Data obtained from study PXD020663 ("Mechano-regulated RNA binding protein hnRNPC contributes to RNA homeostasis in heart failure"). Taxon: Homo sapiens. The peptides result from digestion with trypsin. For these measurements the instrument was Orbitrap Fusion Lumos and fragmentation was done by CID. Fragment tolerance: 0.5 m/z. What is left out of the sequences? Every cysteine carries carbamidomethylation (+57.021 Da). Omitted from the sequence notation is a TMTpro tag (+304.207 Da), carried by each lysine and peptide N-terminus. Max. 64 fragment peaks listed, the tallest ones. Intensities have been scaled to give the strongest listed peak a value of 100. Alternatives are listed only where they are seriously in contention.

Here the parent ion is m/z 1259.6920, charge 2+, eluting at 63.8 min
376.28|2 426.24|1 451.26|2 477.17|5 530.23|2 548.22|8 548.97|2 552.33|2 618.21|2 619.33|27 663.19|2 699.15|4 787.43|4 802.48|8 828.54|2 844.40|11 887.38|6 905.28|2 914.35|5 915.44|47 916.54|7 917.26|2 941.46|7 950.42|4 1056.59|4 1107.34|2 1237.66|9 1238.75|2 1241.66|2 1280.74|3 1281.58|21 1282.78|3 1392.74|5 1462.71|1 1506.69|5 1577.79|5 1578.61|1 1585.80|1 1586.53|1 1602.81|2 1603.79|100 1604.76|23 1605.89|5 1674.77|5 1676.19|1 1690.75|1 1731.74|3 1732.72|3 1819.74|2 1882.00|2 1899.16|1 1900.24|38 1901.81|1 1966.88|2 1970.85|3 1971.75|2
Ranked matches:
  ATAAPAGAPPQPQDLEFTK | high
Elemental formula: C101[13C]14H182N24[15N]4O34; Bond coverage: 14 of 18; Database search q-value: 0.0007; Protein match: Cytochrome b-c1 complex subunit 2, mitochondrial (UQCRC2, P22695); Residues: 24-42; Species: Homo sapiens; Precursor neutral mass: 2517.369 Da
Fragment annotation:
451.26 → y1
477.17 → b2
530.23 → b3-18
548.22 → b3
552.33 → y2
619.33 → b4
787.43 → b6
802.48 → y11^2
828.54 → y4
844.40 → b7
887.38 → a8
915.44 → b8
916.54 → b8 isotope
941.46 → y5
950.42 → y15^2
1056.59 → y6
1237.66 → b11
1238.75 → b11 isotope
1281.58 → y8
1392.74 → y9-17
1462.71 → b13
1506.69 → y10
1577.79 → b14
1578.61 → b14 isotope
1585.80 → y11-18
1603.79 → y11
1604.76 → y11 isotope
1674.77 → y12
1690.75 → b15
1731.74 → y13
1732.72 → y13 isotope
1819.74 → b16
1966.88 → b17
1970.85 → y16
1971.75 → y16 isotope